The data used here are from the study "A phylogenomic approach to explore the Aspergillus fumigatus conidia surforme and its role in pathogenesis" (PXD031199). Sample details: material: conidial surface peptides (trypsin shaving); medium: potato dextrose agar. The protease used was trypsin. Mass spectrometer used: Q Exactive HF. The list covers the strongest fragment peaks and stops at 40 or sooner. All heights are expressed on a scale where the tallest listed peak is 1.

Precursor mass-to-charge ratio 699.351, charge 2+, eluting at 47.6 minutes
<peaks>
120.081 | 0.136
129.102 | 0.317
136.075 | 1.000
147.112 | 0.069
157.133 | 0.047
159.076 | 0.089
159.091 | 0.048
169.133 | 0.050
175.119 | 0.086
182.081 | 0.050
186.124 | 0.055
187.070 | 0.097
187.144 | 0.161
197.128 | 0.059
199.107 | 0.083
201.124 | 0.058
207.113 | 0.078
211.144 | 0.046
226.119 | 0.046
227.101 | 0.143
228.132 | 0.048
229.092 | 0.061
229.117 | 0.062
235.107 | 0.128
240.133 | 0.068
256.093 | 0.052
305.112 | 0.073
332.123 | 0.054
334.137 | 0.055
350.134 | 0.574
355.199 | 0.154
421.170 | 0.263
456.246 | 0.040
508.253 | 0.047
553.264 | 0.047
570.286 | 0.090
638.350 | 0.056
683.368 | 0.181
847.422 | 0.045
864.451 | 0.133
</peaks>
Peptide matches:
- DAYAIPEKTNLY	99%
Modifications: none | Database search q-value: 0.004 | Observed mass: 1396.687 Da | Peptide ends: one end was not made by the enzyme | Stretches of unproven order: D1-A2, P6-E7, K8-L11
Peak identities:
182.08 y1
638.35 y5
864.45 y7
187.07 b2
350.13 b3
421.17 b4
847.42 y7-NH3
332.12 b3-H2O
159.08 a2
199.11 internal-PE-CO
207.11 internal-AY-CO
211.14 internal-IP
227.10 internal-PE
228.13 internal-NL
235.11 internal-AY
355.20 internal-PEK
456.25 internal-PEKT
570.29 internal-PEKTN
683.37 internal-PEKTNL
136.08 imm. Y